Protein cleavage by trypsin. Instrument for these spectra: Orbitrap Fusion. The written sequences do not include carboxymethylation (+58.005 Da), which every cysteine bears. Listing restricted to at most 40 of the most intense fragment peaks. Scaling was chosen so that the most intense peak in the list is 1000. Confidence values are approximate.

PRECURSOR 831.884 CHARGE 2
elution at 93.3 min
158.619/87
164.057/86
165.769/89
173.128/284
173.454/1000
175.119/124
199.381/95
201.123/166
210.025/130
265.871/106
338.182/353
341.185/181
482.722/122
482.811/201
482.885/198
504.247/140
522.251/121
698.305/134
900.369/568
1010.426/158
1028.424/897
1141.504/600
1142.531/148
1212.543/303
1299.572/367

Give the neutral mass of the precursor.
(m/z − 1.00728) × 2 = 1661.753 Da.

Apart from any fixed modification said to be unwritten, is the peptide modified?
No, none.

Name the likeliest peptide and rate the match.
1. SLYSAIQSDTSGDYR [very high, 99%]

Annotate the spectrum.
y1+ +R: 175.12
y2+ +Y: 338.18
y6+: 698.31
y8+ +SD: 900.37
y9+ +Q: 1028.42
y10+ +I: 1141.50
y11+ +A: 1212.54
y12+ +S: 1299.57
b2+ +SL: 201.12
b5+ +YSA: 522.25
y9-H2O+: 1010.43
b5-H2O+: 504.25
a2+: 173.13

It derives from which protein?
Annexin A3 (Anxa3, O35639), residues 298 to 312.

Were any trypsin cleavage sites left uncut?
Missed cleavages: none.

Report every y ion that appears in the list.
y1, y2, y6, y8, y9, y10, y11 and y12.

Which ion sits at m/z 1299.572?
That's y12+ at m/z 1299.572, in other words the last 12 residues (SAIQSDTSGDYR), charge 1+.